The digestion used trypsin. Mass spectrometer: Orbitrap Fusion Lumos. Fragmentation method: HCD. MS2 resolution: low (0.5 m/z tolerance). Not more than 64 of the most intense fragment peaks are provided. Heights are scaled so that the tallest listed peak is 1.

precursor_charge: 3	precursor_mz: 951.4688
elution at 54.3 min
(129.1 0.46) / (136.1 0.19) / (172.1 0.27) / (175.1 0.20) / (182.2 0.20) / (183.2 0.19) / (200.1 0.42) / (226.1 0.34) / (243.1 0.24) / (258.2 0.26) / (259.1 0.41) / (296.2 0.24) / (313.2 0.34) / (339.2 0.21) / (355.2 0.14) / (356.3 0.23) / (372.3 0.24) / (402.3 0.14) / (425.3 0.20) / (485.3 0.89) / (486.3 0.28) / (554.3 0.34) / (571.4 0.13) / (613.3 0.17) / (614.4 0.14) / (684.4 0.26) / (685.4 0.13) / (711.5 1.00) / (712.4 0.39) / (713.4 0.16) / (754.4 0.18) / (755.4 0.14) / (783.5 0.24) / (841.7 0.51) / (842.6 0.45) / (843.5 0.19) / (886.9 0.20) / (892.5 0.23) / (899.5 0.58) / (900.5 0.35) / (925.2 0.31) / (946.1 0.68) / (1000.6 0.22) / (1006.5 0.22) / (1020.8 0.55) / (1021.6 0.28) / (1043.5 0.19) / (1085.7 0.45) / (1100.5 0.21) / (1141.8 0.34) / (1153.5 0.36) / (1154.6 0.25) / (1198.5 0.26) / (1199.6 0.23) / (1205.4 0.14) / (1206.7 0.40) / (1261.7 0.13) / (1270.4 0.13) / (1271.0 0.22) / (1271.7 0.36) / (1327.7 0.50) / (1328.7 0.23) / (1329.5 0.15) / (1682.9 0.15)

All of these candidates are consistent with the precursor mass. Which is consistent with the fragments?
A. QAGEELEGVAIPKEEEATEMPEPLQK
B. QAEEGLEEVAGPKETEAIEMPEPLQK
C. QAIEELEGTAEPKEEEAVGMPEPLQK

C, sequence QAIEELEGTAEPKEEEAVGMPEPLQK.

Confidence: 0.99
Fragment matches:
129.1: y1-H2O
172.1: a2
182.2: b2-H2O
200.1: b2
243.1: y4++
258.2: y2-NH3
296.2: b3-NH3
313.2: b3
356.3: y6++
425.3: b4-NH3
485.3: y4
486.3: y4 13C
554.3: b5-NH3
571.4: b5
614.4: y5
684.4: b6
685.4: b6 13C
711.5: y6
712.4: y6 13C
754.4: b14-H2O++
841.7: y15++
892.5: b16++
899.5: y8
900.5: y8 13C
1006.5: b19++
1020.8: y19++
1141.8: y21++
1153.5: b11-H2O
1198.5: y11
1199.6: y11 13C
1261.7: y23-H2O++
1271.0: y23++
1327.7: y12
1328.7: y12 13C